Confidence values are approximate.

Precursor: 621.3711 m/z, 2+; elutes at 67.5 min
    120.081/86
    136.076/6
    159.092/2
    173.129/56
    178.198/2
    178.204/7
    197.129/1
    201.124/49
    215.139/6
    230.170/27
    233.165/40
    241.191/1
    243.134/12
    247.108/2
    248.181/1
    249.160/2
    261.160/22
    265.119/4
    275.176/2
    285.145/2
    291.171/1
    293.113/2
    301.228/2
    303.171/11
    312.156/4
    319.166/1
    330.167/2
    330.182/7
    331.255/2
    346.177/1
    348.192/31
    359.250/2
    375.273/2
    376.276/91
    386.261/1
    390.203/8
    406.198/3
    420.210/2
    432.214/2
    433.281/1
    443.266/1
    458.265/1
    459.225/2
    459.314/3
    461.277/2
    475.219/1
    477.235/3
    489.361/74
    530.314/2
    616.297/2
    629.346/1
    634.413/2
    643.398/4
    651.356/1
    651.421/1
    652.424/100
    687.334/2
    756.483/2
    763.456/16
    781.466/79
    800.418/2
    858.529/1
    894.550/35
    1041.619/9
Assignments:
y1+ +K(tmt): 376.28
y2+ +I: 489.36
y3+ +Y: 652.42
b3+ +EFL: 390.20
y1-NH3+: 359.25
y3-H2O+: 634.41
internal-TV-CO: 173.13
internal-LT-H2O: 197.13
internal-TV: 201.12
internal-LT: 215.14
internal-FL-CO: 233.17
internal-FL: 261.16
internal-FLTV: 461.28
imm(F): 120.08
imm(Y): 136.08
intact tag: 230.17
Best candidate: EFLTVYIK(tmt)
Match probability: 85%
Other candidates: anything else [15%]
PTMs: a TMT 6/10/11-plex tag on K8
Molecular formula: C58[13C]4H97N10[15N]O15
Bonds covered: 4 of 7
Protein: Exocyst complex component 4 (Exoc4, O35382)
Position in protein: 527-534
Order taken from the database: E1-L3, T4-V5

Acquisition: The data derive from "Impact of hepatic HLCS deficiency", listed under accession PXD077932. The analysed material came from Mus musculus. Experimental condition: run type: fraction series; material: liver; genotype: Hlcs floxed; time: 24 h fasted; tmt mix: eGFP-injected control and iCre-injected Hlcs liver knockout; fraction: 8. The peptides come from proteins digested with trypsin. Instrument: Orbitrap Fusion Lumos, HCD.